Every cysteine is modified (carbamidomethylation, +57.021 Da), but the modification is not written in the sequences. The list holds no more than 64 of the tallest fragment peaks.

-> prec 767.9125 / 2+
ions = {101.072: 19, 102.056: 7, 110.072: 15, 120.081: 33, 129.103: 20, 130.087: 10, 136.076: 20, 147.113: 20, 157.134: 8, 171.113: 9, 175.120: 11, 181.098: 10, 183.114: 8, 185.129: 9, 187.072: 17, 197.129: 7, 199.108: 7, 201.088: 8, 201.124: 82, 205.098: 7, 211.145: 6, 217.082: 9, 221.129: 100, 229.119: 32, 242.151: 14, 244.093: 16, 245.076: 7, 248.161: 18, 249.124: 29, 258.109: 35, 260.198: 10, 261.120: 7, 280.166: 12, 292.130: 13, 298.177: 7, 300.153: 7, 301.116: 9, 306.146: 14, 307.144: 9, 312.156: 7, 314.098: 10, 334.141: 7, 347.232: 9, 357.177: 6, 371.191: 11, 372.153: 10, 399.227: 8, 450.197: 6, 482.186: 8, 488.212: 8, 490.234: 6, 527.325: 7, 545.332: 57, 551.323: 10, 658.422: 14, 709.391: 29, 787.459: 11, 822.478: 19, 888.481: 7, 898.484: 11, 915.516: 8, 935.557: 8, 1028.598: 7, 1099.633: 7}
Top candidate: DIAGDQLLGTYQIK
Estimated confidence: secure
Next best: n/a
Mods: none
Backbone bonds with an ion: 9 of 13
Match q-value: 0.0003
Source protein: Transmembrane protein (NCU03263, Q7SEG5)
Position in protein: 667-680
Organism: Neurospora crassa
Neutral mass: 1533.810 Da
Peak assignments:
- 101.072: imm Q
- 129.103: y1-H2O
- 130.087: y1-NH3
- 136.076: imm Y
- 147.113: y1
- 201.124: a2
- 229.119: b2
- 242.151: int. IAG
- 244.093: int. AGD
- 260.198: y2
- 300.153: b3
- 301.116: int. GDQ
- 357.177: b4
- 372.153: int. AGDQ
- 450.197: int. GTYQ
- 551.323: y4
- 709.391: y6
- 822.478: y7
- 935.557: y8
Probably co-isolated: TFGEALQELPTVTK [z=2] - y2 248.161, b2 249.124, b3 306.146, y3 347.232, y5 545.332, y7 787.459, y8 915.516, y9 1028.598, y10 1099.633

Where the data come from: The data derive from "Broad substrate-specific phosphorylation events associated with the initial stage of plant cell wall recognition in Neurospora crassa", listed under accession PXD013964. Source organism: Neurospora crassa. Sample details: strain: FGSC 2489; genotype: wild type; medium: Vogel's salts, pre-grown on 2% sucrose; treatment: cellobiose; dose: 0.5%; time: 2 minute. Protein cleavage by trypsin. The data come from Q Exactive.